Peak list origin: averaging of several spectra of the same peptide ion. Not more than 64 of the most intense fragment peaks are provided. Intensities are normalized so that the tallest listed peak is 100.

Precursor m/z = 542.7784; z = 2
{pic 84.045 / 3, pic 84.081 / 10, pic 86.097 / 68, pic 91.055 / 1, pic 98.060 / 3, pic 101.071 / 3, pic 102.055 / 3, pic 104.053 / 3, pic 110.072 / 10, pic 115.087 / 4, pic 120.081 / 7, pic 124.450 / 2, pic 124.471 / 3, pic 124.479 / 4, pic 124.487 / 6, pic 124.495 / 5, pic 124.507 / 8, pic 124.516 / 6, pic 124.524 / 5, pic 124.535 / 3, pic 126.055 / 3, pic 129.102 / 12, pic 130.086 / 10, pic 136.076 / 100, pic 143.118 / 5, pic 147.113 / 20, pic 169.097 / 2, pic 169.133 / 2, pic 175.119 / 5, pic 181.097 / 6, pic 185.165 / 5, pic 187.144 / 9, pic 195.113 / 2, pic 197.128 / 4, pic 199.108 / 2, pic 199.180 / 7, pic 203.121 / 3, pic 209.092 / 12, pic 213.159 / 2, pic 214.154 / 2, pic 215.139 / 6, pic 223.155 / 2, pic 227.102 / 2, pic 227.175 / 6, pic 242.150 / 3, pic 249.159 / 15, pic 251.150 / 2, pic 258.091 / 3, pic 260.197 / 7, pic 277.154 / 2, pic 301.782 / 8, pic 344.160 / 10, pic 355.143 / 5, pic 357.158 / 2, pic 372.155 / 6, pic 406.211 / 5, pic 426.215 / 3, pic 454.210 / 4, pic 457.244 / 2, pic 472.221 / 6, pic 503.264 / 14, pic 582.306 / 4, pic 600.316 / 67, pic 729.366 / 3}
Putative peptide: Q(-17.03)PYLPPC(+57.02)VK
Confidence in the match: confident
Assigned peaks: immonium Y 136.08, immonium L/I 86.10, y5 600.32, y1 147.11, int YL-CO 249.16, y4 503.26, y1-H2O 129.10, b2 209.09, y1-NH3 130.09, a3 344.16, immonium K-NH3 84.08, b3 372.16, a2 181.10, y3 406.21, int PPC(+57.02) 355.14, int PPC(+57.02)V 454.21, a1 84.05, int PC(+57.02) 258.09, int PP 195.11, int YL 277.15, int PC(+57.02)V 357.16

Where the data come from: The sample was prepared from Escherichia coli. The technique used to fragment the peptides was HCD.